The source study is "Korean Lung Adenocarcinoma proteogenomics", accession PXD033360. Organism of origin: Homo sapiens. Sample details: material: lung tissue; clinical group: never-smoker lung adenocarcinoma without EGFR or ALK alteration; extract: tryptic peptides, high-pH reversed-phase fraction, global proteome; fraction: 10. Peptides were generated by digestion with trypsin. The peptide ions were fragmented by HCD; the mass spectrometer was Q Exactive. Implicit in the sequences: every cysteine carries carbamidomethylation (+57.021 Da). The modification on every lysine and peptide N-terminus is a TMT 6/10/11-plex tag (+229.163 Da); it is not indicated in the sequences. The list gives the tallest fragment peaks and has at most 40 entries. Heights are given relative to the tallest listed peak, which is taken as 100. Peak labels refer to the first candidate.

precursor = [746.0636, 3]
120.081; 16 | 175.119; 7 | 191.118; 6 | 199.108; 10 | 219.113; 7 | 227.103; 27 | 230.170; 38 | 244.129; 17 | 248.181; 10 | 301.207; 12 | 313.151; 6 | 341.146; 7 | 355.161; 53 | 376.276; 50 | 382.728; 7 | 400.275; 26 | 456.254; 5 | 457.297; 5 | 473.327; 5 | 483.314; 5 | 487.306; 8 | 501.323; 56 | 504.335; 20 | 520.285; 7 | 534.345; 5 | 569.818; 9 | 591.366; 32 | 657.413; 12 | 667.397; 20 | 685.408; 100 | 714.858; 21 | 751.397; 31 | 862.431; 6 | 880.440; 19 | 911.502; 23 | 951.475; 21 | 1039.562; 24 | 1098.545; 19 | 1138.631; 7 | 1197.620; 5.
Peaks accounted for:
m/z 376.276: y1 +K
m/z 504.335: y2 +Q
m/z 591.366: y3 +S
m/z 751.397: y4 +C
m/z 880.440: y5 +E
m/z 951.475: y6 +A
m/z 1098.545: y7 +F
m/z 1197.620: y8 +V
m/z 301.207: b1 +A
m/z 400.275: b2 +V
m/z 501.323: b3 +T
m/z 685.408: b5 +PS
m/z 911.502: b7 +PE
m/z 1039.562: b8 +Q
m/z 1138.631: b9 +V
m/z 487.306: y2-NH3
m/z 862.431: y5-H2O
m/z 483.314: b3-H2O
m/z 667.397: b5-H2O
m/z 473.327: a3
m/z 657.413: a5
m/z 191.118: internal FA-CO
m/z 199.108: internal TP
m/z 219.113: internal FA
m/z 227.103: internal PE
m/z 355.161: internal PEQ
m/z 120.081: imm. F
m/z 230.170: cleaved tag
Matches:
  AVTPSPEQVFAECSQK, probability 0.99
Chemical formula: C92[13C]8H160N22[15N]2O31S
Error: +3.5 ppm
Intensity explained: 86%
Backbone bonds with an ion: 13 of 15
From protein: Zinc finger ZZ-type and EF-hand domain-containing protein 1 (ZZEF1, O43149)
Order not shown by the fragments: P4-S5, P6-E7